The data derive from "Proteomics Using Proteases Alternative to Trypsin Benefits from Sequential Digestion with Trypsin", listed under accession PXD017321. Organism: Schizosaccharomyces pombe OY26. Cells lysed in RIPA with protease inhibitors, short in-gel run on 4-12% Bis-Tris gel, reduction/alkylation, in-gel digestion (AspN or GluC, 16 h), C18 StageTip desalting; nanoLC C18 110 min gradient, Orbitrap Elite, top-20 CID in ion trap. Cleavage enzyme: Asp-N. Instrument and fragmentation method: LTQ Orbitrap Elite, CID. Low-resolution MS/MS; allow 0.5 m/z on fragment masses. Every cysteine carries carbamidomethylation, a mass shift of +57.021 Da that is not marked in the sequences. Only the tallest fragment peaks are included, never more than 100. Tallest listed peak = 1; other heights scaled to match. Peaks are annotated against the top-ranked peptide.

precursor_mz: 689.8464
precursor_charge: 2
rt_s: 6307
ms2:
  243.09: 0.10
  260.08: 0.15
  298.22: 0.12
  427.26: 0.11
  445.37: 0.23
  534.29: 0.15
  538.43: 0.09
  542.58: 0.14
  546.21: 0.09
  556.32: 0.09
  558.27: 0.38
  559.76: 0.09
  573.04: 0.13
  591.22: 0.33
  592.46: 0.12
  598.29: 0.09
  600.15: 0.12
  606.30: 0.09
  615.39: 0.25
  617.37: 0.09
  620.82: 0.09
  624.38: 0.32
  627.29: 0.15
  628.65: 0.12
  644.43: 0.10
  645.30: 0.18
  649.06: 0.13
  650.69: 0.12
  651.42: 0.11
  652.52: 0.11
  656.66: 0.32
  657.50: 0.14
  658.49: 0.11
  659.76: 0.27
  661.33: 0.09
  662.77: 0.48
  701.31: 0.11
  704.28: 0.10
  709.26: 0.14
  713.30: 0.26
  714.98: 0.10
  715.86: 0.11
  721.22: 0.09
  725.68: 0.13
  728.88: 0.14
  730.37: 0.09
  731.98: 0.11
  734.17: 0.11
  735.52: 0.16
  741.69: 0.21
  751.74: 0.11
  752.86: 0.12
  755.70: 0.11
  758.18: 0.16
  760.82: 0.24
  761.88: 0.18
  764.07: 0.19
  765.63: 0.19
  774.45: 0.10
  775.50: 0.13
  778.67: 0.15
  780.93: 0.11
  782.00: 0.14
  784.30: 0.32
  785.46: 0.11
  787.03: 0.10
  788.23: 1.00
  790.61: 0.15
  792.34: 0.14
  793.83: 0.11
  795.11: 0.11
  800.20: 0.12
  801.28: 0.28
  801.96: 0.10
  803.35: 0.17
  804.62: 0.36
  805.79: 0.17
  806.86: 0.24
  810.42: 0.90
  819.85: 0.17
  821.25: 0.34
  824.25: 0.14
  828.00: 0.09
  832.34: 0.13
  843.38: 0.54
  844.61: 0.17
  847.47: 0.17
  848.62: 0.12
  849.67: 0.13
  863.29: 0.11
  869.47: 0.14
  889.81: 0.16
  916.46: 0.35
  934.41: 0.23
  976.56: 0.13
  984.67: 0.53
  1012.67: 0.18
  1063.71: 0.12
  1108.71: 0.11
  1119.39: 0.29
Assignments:
m/z 260.08: y2 +QL
m/z 558.27: y5 +LGQ
m/z 788.23: y7 +TE
m/z 916.46: y8 +Q
m/z 591.22: b5
m/z 821.25: b7 +TE
m/z 934.41: b8 +L
m/z 1119.39: b10 +GQ
m/z 803.35: b7-18
Interpretation: DVTFQTELGQQL
Estimated confidence: 99%
Other possibilities: -
Modified residues: none
Precursor error: +0.5 ppm
Intensity explained: 18%
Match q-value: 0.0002
From protein: Farnesyl pyrophosphate synthase (fps1, O14230)
Observed mass: 1377.678 Da